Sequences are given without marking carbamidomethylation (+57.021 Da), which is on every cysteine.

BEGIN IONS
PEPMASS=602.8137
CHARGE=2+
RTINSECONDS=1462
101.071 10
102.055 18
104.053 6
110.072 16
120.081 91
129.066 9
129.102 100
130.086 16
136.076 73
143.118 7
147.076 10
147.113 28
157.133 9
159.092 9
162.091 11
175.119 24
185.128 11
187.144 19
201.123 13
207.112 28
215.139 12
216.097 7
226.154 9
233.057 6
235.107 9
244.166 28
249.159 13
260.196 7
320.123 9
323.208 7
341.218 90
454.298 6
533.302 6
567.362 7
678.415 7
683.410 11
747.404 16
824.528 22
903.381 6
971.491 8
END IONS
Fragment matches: y1 +K (147.113), y2 +P (244.166), y3 +P (341.218), y4 +L (454.298), b2 +FS (235.107), y1-H2O (129.102), y1-NH3 (130.086), y2-H2O (226.154), y3-H2O (323.208), a2 (207.112), Imm-F (120.081)
Matches:
#1 FSNTDSVLPPK [99%]
Monoisotopic mass: 1203.6136 Da | Mass error: -0.6 ppm | Explained intensity: 52% | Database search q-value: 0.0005 | Source protein: Tyrosyl-DNA phosphodiesterase 1 (TDP1, Q9NUW8) | Position in protein: 65-75 | Organism: Homo sapiens

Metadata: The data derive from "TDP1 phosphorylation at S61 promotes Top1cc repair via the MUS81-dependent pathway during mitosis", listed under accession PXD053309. In terms of species, the sample is from Homo sapiens. Protease: trypsin. Mass spectrometer: Q Exactive. Fragmentation method: HCD.